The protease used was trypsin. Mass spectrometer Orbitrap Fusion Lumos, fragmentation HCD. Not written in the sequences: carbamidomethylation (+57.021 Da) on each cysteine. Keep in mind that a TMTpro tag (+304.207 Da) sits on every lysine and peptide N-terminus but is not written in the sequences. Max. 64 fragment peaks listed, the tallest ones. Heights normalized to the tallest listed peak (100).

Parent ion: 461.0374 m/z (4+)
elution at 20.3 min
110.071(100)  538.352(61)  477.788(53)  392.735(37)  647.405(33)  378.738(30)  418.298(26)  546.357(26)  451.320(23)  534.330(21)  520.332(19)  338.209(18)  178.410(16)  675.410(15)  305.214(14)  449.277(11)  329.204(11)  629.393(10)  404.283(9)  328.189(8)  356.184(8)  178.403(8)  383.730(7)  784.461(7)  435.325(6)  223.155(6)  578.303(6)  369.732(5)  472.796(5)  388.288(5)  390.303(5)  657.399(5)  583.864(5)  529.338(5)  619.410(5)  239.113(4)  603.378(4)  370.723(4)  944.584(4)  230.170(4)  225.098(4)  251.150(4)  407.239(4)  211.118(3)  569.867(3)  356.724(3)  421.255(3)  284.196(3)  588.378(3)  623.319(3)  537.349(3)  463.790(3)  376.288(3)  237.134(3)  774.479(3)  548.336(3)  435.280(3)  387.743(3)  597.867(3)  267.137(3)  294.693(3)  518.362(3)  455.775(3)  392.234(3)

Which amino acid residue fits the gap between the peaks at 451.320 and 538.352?
gap=87.032; residue=serine (S); residue mass=87.032

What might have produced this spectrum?
LQTHIGLVHSK 99%

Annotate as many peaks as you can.
imm(H) 110.071
int(TH-CO) 211.118
int(HI-CO) 223.155
int(HS) 225.098
int(VH) 237.134
int(TH) 239.113
int(HI) 251.150
int(IGL) 284.196
cleaved tag 305.214
y3-H2O++ 329.204
y3++ 338.209
y4-H2O++ 378.738
b4-H2O++ 383.730
y4++ 387.743
a1 390.303
b4++ 392.735
int(GLVH) 407.239
b1 418.298
int(HIGL) 421.255
y5-H2O++ 435.280
b5++ 449.277
y1 451.320
y6-H2O++ 463.790
y6++ 472.796
b6++ 477.788
a2 518.362
y7++ 529.338
b7++ 534.330
y2 538.352
b2 546.357
b8++ 583.864
y8++ 597.867
a3 619.410
b3-H2O 629.393
b3 647.405
y3-H2O 657.399
y3 675.410
y4 774.479
b4 784.461
y6 944.584

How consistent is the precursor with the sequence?
Calculation gives m/z 461.0368, hence an error of +1.4 ppm.

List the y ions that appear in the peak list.
y1, y2, y3, y4, y6, y7 and y8.

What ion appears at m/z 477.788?
m/z 477.788 is due to b6++, that is, the first 6 residues (LQTHIG), charge 2+.